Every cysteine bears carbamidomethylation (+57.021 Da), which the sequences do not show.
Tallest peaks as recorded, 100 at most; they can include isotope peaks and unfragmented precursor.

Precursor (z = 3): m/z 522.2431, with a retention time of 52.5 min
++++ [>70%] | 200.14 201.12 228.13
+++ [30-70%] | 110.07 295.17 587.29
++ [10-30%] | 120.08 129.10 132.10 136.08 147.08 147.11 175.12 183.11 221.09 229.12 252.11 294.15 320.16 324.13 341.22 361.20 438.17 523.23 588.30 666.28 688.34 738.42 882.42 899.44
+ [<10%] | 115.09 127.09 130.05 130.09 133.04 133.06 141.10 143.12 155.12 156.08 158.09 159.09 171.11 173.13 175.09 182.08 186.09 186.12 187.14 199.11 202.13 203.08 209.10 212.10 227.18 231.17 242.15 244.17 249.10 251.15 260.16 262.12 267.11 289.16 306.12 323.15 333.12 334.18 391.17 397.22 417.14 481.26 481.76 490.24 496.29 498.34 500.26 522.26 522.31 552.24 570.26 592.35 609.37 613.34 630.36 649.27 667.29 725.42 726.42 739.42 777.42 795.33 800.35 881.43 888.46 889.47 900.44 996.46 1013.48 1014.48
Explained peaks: immonium H (110.07), y1-NH3 (158.09), immonium W (159.09), y1 (175.12), a2 (201.12), a2 iso1 (202.13), b2 (229.12), y4++ (294.15), AHN internal (323.15), DAH internal (324.13), y2 (361.20), DAHN internal (438.17), y3 (490.24), b5 (552.24), y4-NH3 (570.26), y4 (587.29), y4 iso1 (588.30), b6 (666.28), b6 iso1 (667.29), y5 (688.34), y7-H2O (881.43), y7-NH3 (882.42), y7 (899.44), y7 iso1 (900.44), y8-NH3 (996.46), y8 (1013.48), y8 iso1 (1014.48)
Peptide candidates: {"DLDAHNPNTPEWR": 0.99}
Precursor mass error: +0.5 ppm; Cleavages seen: 8 of 12; Protein match: VPS10 domain-containing receptor SorCS2 (SORCS2, A0A3Q1MCZ0); Residues: 967-979; Organism: Bos taurus; Precursor neutral mass: 1563.707 Da

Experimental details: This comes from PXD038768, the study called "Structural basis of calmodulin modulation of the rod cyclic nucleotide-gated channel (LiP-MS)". Sample organism: Bos taurus. Sample conditions: material: rod outer segment membranes. Protein cleavage by trypsin. MS/MS on Orbitrap Exploris 480, fragmentation by HCD.